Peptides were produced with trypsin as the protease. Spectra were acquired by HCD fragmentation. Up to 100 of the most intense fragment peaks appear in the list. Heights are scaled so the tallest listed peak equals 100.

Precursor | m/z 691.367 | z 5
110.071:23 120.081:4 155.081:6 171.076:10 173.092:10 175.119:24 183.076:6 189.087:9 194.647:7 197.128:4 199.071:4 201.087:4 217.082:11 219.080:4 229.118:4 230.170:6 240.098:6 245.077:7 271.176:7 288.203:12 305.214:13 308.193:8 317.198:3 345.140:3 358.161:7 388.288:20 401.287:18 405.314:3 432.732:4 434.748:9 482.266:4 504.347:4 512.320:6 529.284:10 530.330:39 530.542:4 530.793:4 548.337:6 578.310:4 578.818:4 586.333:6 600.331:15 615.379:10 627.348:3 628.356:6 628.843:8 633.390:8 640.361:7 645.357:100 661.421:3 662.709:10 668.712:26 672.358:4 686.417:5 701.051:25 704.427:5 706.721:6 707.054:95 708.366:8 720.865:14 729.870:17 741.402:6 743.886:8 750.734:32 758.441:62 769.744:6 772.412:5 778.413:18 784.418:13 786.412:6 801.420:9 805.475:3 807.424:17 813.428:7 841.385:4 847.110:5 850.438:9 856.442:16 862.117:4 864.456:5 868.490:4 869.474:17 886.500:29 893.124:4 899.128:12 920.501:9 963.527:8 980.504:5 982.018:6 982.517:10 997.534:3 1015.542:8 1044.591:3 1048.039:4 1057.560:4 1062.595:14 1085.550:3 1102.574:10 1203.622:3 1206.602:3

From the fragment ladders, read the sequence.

The 5+ precursor ion, m/z 691.367, has neutral mass 3451.799 Da.

y series, read from the C-terminus, beginning at water plus a proton (19.018):
y1 175.119: +156.101 = R
y2 288.203: +113.084 = L/I
y3 401.287: +113.084 = L/I
y4 530.330: +129.043 = E
y5 645.357: +115.027 = D
y6 758.441: +113.084 = L/I
y7 886.500: +128.059 = Q
y8 1015.542: +129.042 = E
y9 1102.574: +87.032 = S
y10 1203.622: +101.048 = T
Going from the last y ion to the whole peptide (MH+): 2249.18 = a stretch that the mass alone does not identify

The b-ion series, read from the N-terminus, with a start of 1.007 (one proton):
b2 201.087: +200.080 = a gap that may be A + E (this step gives no order)
b3 633.390: +432.303 = K(+304.21)
b4 704.427: +71.037 = A
b5 864.456: +160.029 = C(+57.02)
b6 963.527: +99.071 = V
b7 1062.595: +99.068 = V

Joining the ladders at b 1062.595 and y 1203.622: 1187.60 = a stretch that the mass alone does not identify

These steps get as far as [200.080 Da]K[TMTpro]AC[Carbamidomethyl]VV[1187.60 Da]TSEQLDELLR, leaving the gaps open. Mass does not tell L from I, so L stands for either.

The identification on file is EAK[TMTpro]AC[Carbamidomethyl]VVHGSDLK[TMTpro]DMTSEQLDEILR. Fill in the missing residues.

200.080 Da is EA, whose residues add up to 200.080.
1187.60 Da is HGSDLK[TMTpro]DM, whose residues add up to 1187.593.
Whole peptide: calculated 3451.794 Da, measured 3451.799.

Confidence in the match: 99%
Fragment matches: Imm-H = 110.071, int TS-H2O = 171.076, a2 = 173.092, y1 = 175.119, b2-H2O = 183.076, int TS = 189.087, int SE-H2O = 199.071, b2 = 201.087, int SE = 217.082, int DL = 229.118, int DE = 245.077, y2-NH3 = 271.176, y2 = 288.203, intact tag = 305.214, b3-H2O++ = 308.193, b3++ = 317.198, int SEQ = 345.140, int LDE = 358.161, y3 = 401.287, b5++ = 432.732, y7-H2O++ = 434.748, b6++ = 482.266, int AK[TMTpro] = 504.347, y4-H2O = 512.320, y4 = 530.330, int K[TMTpro]D = 548.337, b8++ = 600.331, b3-H2O = 615.379, y5-H2O = 627.348, b9++ = 628.843, b3 = 633.390, y5 = 645.357, int DLK[TMTpro] = 661.421, b13+++ = 668.712, b10++ = 672.358, b4-H2O = 686.417, b4 = 704.427, b14+++ = 707.054, b11-H2O++ = 720.865, b11++ = 729.870, b15+++ = 750.734, y6 = 758.441, b16+++ = 784.418, b12++ = 786.412, b17+++ = 813.428, b18+++ = 856.442, b5 = 864.456, y7-H2O = 868.490, y7-NH3 = 869.474, y7 = 886.500, b19+++ = 899.128, b6 = 963.527, y8-H2O = 997.534, y8 = 1015.542, b7-H2O = 1044.591, b7 = 1062.595, y9-NH3 = 1085.550, y9 = 1102.574, y10 = 1203.622